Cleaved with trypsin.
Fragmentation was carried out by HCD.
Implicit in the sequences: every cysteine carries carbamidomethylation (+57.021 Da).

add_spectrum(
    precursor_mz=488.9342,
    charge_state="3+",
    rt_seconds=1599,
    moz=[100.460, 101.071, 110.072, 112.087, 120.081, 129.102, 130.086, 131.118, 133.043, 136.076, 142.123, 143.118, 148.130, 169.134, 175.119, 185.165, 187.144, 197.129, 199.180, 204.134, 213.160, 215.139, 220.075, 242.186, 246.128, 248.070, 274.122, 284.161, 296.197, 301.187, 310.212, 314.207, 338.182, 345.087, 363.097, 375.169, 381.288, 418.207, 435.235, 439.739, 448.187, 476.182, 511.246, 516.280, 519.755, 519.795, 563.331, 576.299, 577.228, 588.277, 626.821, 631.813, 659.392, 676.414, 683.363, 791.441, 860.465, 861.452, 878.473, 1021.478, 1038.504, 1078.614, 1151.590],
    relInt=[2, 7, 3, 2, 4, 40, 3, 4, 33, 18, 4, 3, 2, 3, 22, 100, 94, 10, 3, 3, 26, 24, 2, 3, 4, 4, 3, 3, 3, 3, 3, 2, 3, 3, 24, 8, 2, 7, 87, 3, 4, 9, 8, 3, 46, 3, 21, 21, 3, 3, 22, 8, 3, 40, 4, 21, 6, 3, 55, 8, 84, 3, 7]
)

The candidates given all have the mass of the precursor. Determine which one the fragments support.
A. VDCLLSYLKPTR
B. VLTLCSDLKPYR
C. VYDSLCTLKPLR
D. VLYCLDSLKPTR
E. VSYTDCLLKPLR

Option B: VLTLCSDLKPYR. Compare the matched b and y ions: 2 for A, 16 for B, 2 for C, 4 for D and 2 for E.

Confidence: very high
Peak annotations: 175.12 y1, 338.18 y2, 435.24 y3, 563.33 y4, 676.41 y5, 791.44 y6, 878.47 y7, 439.74 y7++, 1038.50 y8, 519.76 y8++, 1151.59 y9, 576.30 y9++, 626.82 y10++, 683.36 y11++, 213.16 b2, 314.21 b3, 418.21 y3-NH3, 659.39 y5-NH3, 860.47 y7-H2O, 861.45 y7-NH3, 1021.48 y8-NH3, 511.25 y8-NH3++, 296.20 b3-H2O, 185.17 a2, 187.14 LT-CO internal, 197.13 LT-H2O internal, 215.14 LT internal, 220.08 CS-CO internal, 242.19 LK internal, 246.13 LC-CO internal, 248.07 CS internal, 274.12 LC internal, 345.09 CSD-H2O internal, 363.10 CSD internal, 375.17 TLC internal, 476.18 LCSD internal, 112.09 imm. R-NH3, 133.04 imm. C(cam), 136.08 imm. Y